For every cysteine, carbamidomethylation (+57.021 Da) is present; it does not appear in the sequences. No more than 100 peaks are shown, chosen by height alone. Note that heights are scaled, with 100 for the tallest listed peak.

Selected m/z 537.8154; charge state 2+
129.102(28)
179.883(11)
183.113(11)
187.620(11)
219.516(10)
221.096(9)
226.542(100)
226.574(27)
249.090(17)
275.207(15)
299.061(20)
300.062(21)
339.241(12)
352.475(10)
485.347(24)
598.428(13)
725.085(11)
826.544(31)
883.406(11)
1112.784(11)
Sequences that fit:
1. M[Oxidation]TVELPIKK - almost certain
Elemental formula: C48H87N11O14S
Calculated mass: 1073.6155 Da
Bonds covered: 4 of 8
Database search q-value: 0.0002
Measured neutral mass: 1073.616 Da
Order taken from the database: M1-T2, V3-E4, P6-I7
Fragment annotation: 826.544 y7 | 129.102 y1-H2O | 485.347 y4 | 249.090 b2 | 275.207 y2 | 598.428 y5 | 339.241 int PIK | 221.096 a2

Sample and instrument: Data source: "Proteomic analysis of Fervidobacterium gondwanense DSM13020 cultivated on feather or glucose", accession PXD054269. Source species: Fervidobacterium gondwanense DSM 13020. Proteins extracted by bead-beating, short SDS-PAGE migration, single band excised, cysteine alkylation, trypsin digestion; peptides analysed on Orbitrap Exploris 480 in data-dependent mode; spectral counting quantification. Recorded for this sample: strain: DSM 13020; genome: CP126501. Digestion enzyme: trypsin. Data acquired on Orbitrap Exploris 480.